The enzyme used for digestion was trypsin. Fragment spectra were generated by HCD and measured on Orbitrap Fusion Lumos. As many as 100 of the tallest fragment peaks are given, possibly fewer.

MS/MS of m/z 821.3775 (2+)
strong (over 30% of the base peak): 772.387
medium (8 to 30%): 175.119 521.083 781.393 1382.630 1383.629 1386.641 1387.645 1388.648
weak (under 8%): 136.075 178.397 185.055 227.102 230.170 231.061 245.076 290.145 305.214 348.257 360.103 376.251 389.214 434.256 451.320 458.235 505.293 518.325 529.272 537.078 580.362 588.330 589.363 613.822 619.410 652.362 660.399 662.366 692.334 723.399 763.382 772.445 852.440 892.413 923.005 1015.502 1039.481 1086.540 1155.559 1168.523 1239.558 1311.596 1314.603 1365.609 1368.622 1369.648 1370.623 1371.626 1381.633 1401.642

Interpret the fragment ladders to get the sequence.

The neutral mass calculated from the precursor m/z 821.3775 and charge 2+ is 1640.740 Da.

We read the y series from the C-terminus, starting from water plus a proton (19.018):
y1 175.119: +156.101 = R
y2 290.145: +115.026 = D
y3 389.214: +99.069 = V
From: last y ion; to: whole peptide (MH+); difference: 1252.53 = an unresolved gap

b ladder as read from the N-terminus, with a proton (1.007) as the base:
b1 376.251: +375.244 = A with the terminal +304.21
b2 505.293: +129.042 = E
b3 652.362: +147.069 = F
b4 723.399: +71.037 = A
b5 852.440: +129.041 = E
b6 1015.502: +163.062 = Y
b7 1086.540: +71.038 = A

b 1086.540 plus y 389.214 differs from the neutral mass plus two protons by 167.00 = S(+79.97)

The peptide comes out as (+304.21)-AEFAEYAS(+79.97)VDR, calculated mass 1640.741 Da.

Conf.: 99%
Marked peaks: imm. Y at 136.075, y1 at 175.119, y2 at 290.145, intact tag at 305.214, a1 at 348.257, b1 at 376.251, y3 at 389.214, y4-H3PO4 at 458.235, b2 at 505.293, y5-H3PO4 at 529.272, b3 at 652.362, y6-H3PO4 at 692.334, b4 at 723.399, precursor-H3PO4^2 at 772.387, b5 at 852.440, y8-H3PO4 at 892.413, b6 at 1015.502, y9-H3PO4 at 1039.481, b7 at 1086.540, b8-H3PO4 at 1155.559, y10-H3PO4 at 1168.523, b10-H3PO4 at 1369.648